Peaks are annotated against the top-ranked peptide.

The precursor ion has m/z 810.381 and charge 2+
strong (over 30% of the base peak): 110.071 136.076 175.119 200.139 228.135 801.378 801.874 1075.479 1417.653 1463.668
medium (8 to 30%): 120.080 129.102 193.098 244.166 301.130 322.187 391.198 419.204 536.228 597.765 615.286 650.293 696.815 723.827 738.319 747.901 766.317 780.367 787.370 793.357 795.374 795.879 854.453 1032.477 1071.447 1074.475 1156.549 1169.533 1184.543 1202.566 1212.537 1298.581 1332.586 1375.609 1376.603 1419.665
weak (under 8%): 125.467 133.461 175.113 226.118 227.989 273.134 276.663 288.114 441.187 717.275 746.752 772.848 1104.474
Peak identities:
* 175.119 = y1 +R
* 322.187 = y2 +F
* 854.453 = y7
* 696.815 = y11++
* 228.135 = b2 +NL
* 391.198 = b3 +Y
* 615.286 = b5 +HS
* 766.317 = b6 +E(na)
* 1071.447 = b9 +AFS
* 536.228 = b9++
* 1184.543 = b10 +I
* 1298.581 = b11 +N
* 419.204 = y3-NH3
* 1075.479 = y9-NH3
* 1212.537 = y10-NH3
* 1375.609 = y11-NH3
* 200.139 = a2
* 738.319 = a6
* 801.378 = prec-H2O++
* 801.874 = prec-NH3++
* 273.134 = internal YH-CO
* 301.130 = internal YH
* 110.071 = H immonium
* 120.080 = F immonium
* 136.076 = Y immonium
* 1376.603 = y11-NH3 13C
Candidate peptides:
* NLYHSEAFSINFR, carrying a sodium ion in place of a proton (+21.982 Da) at an undetermined site - 90%
Organism: Bos taurus

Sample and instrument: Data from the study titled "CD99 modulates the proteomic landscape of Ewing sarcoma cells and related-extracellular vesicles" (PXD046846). The origin of the sample is Homo sapiens. Recorded for this sample: strain: TC-71; material: extracellular vesicles from cell culture medium; health: Ewing sarcoma; medium: IMDM with 10% vesicle-depleted fetal bovine serum; time: 24 h conditioning; extract: RIPA lysate, tryptic digest. Peptides were generated by digestion with trypsin. Spectra were acquired on Q Exactive.